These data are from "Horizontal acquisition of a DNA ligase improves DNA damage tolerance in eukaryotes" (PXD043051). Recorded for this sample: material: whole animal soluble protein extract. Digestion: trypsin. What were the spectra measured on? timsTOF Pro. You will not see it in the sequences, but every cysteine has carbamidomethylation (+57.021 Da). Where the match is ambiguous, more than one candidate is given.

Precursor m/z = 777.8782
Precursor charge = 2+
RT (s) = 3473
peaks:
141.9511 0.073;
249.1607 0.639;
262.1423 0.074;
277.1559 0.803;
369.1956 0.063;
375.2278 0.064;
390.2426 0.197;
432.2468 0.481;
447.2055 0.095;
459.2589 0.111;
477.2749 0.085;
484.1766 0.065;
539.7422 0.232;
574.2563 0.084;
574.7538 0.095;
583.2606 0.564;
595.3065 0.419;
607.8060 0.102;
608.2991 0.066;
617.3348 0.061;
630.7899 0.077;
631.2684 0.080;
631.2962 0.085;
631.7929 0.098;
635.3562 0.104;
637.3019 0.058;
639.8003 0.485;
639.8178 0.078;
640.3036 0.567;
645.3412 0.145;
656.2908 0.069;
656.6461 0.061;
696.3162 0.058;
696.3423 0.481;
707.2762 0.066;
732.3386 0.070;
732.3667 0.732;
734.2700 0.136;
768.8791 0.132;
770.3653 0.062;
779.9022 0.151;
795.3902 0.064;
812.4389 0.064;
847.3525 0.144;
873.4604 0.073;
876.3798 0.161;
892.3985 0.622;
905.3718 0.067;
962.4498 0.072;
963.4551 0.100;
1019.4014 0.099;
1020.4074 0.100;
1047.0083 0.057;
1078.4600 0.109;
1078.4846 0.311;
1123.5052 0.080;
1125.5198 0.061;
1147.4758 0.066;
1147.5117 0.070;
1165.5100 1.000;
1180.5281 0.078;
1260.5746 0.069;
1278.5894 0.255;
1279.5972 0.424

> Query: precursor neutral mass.
1553.742 Da [(m/z − 1.00728) × 2].

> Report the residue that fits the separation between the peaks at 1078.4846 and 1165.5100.
Observed 87.0254, residue mass 87.0320, matched to serine (S).

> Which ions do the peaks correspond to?
262.1423	y2
375.2278	y3
432.2468	y4
595.3065	y5
732.3667	y6
892.3985	y7
1078.4846	y8
539.7422	y8 2+
1165.5100	y9
583.2606	y9 2+
1278.5894	y10
639.8003	y10 2+
696.3423	y11 2+
277.1559	b2
390.2426	b3
477.2749	b4
1123.5052	b8
1180.5281	b9
1147.5117	y9-H2O
574.2563	y9-H2O 2+
574.7538	y9-NH3 2+
1260.5746	y10-H2O
630.7899	y10-H2O 2+
631.2962	y10-NH3 2+
459.2589	b4-H2O
645.3412	b5-H2O
249.1607	a2
768.8791	p-H2O 2+
484.1766	internal WCH
631.7929	y10-NH3 2+ 13C
640.3036	y10 2+ 13C

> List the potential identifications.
{"YLLSWCHYGLDK": "firm, 99%"}

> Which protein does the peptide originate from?
Mitogen-activated protein kinase (EDS130_LOCUS23244, A0A814TMQ2, Adineta ricciae), residues 623 to 634 (other genes whose proteins hold it: 6).

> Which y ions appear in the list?
y2, y3, y4, y5, y6, y7, y8, y9, y10 and y11.